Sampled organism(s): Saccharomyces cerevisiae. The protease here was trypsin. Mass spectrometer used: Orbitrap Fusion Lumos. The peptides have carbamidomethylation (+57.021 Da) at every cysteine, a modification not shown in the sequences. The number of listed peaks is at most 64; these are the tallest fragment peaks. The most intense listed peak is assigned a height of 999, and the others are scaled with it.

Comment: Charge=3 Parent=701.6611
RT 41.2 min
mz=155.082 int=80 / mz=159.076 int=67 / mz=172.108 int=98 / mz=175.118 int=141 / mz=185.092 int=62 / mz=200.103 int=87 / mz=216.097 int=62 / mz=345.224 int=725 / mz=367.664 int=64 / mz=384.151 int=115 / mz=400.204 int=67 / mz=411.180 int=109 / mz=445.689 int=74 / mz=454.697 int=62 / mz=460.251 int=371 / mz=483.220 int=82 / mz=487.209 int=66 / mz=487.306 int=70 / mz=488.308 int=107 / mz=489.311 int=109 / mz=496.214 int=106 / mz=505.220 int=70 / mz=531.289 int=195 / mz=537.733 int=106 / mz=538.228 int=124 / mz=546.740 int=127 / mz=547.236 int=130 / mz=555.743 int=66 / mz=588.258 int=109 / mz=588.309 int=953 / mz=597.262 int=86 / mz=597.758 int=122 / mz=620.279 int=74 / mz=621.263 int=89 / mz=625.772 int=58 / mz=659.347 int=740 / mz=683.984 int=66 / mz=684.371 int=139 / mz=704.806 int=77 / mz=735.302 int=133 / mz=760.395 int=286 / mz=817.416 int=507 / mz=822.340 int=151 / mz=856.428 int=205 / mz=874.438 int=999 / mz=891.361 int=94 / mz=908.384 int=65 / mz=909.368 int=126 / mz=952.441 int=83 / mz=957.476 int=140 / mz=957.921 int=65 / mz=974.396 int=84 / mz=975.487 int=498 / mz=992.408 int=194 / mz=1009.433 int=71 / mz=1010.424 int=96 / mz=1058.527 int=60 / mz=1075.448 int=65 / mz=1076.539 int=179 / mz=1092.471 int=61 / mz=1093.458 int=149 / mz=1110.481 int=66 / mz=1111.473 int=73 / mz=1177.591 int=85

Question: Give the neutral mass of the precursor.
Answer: 2101.961 Da, i.e. (m/z − 1.00728) × 3.

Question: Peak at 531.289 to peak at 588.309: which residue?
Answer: The separation is 57.020, consistent with glycine (G) at residue mass 57.021.

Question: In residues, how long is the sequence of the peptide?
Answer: It contains 22 residues.

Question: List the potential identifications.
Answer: QASDVHNSSTTTGGTAGAN[Deamidated]GIR
Probability correct: 98%

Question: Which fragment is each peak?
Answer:
y1	175.118
y3	345.224
y4	460.251
y5	531.289
y6	588.309
y7	659.347
y8	760.395
y9	817.416
y10	874.438
y11	975.487
y12	1076.539
y13	1177.591
y20²⁺	952.441
b2	200.103
b20²⁺	908.384
y9-H2O²⁺	400.204
y10-H2O	856.428
y11-H2O	957.476
y12-H2O	1058.527
b4-H2O	384.151
b5-H2O	483.220
b6-H2O	620.279
b6-NH3	621.263
b7-NH3	735.302
b7-H2O²⁺	367.664
b8-NH3	822.340
b8-H2O²⁺	411.180
b9-NH3	909.368
b9-H2O²⁺	454.697
b10-H2O	1009.433
b10-NH3	1010.424
b10-H2O²⁺	505.220
b11-H2O	1110.481
b11-NH3	1111.473
b11-H2O²⁺	555.743
a2	172.108
int AS	159.076
int TGG	216.097

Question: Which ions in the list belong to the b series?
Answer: b2 and b20.